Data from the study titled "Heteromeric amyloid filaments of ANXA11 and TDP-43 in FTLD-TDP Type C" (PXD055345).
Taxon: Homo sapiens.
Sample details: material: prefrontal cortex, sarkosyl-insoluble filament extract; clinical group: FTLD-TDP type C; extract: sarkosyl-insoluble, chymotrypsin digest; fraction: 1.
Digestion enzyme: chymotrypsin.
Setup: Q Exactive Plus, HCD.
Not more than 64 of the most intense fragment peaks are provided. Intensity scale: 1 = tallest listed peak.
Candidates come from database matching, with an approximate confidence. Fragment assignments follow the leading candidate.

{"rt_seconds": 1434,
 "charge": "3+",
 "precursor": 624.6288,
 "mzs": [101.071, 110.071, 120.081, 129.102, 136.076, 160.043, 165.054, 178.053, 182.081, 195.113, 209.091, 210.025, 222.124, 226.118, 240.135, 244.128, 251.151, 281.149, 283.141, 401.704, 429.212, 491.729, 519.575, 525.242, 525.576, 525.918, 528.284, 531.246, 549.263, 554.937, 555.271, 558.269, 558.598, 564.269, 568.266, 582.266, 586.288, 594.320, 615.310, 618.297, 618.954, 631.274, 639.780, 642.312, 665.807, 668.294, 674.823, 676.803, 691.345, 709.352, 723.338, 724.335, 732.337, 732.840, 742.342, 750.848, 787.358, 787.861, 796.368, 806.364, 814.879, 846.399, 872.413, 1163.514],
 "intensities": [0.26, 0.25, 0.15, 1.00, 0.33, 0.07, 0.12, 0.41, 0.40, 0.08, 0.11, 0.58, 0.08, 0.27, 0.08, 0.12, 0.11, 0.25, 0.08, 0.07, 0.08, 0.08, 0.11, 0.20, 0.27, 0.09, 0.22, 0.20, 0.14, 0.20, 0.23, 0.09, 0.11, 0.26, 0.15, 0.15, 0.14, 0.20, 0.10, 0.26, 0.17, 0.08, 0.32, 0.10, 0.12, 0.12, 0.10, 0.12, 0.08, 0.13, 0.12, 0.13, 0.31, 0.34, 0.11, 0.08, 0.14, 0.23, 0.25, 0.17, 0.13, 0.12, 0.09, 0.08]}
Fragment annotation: 182.081: y_1 +Y, 281.149: y_2 +V, 594.320: y_5 +GKQ, 709.352: y_6 +N[Deamidated], 872.413: y_7 +Y, 750.848: y_12^2+, 814.879: y_13^2+ +Q, 586.288: y_14^3+ +K, 244.128: b_2 +DK, 528.284: b_4 +QR, 1163.514: b_9, 582.266: b_9^2+, 639.780: b_10^2+ +N[Deamidated], 668.294: b_11^2+ +G, 732.337: b_12^2+ +K, 796.368: b_13^2+ +Q, 742.342: y_12-NH3^2+, 806.364: y_13-NH3^2+, 226.118: b_2-H2O, 491.729: b_8-H2O^2+, 723.338: b_12-H2O^2+, 787.358: b_13-H2O^2+, 787.861: b_13-NH3^2+, 618.954: precursor-NH3^3+, 101.071: Q immonium, 136.076: Y immonium, 732.840: b_12^2+ 13C
Best match: DKQRPC[Carbamidomethyl]QSYN[Deamidated]GKQVY, probability 0.98
Modified residues: carbamidomethylation on C6 and deamidation on N10 | Molecular formula: C79H122N24O27S | Monoisotopic mass: 1870.8632 Da | Precursor error: +0.7 ppm | Matched intensity: 44% | Bonds covered: 11 of 14 | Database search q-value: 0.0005 | From protein: Tetraspanin-8 (TSPAN8, P19075) | Species: Homo sapiens | Precursor neutral mass: 1870.865 Da